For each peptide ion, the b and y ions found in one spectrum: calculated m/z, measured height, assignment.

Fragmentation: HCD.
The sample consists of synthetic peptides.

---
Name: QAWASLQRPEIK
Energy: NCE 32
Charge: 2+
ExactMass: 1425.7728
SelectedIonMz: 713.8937
x: [147.113,200.103,260.197,386.182,457.219,485.788,486.292,521.306,614.346,640.841,642.393,649.864,770.452,883.536,941.495,970.568,1041.605,1167.591,1227.684,1280.675,1298.722]
y: [23,40,27,33,8,8,26,9,27,6,20,11,32,34,6,100,93,12,69,3,9]
annotation: ["y1+","b2+","y2+","b3+","b4+","y8++","y4+","y9++","y10++","b11++","y5+","y11++","y6+","y7+","b8+","y8+","y9+","b10+","y10+","b11+","y11+"]

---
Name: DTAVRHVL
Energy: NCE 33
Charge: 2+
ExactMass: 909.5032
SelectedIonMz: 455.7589
x: [132.102,217.082,231.170,288.119,312.203,340.677,347.722,368.229,387.187,390.212,398.245,524.330,543.289,623.399,680.347,694.436,779.416,795.484]
y: [7,18,12,4,2,29,12,7,2,9,15,22,41,40,100,82,7,3]
annotation: ["y1+","b2+","y2+","b3+","y5++","b6++","y6++","y3+","b4+","b7++","y7++","y4+","b5+","y5+","b6+","y6+","b7+","y7+"]

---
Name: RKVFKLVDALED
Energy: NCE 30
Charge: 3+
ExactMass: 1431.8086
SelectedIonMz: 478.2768
x: [134.045,263.087,285.203,330.221,384.272,386.763,436.297,493.811,529.329,531.340,585.872,650.393,659.435,772.519,871.588,986.615,1057.652]
y: [86,11,1,5,6,15,21,17,100,6,67,17,6,13,12,4,2]
annotation: ["y1+","y2+","b2+","b5++","b3+","b6++","b7++","b8++","b9++","b4+","b10++","b11++","b5+","b6+","b7+","b8+","b9+"]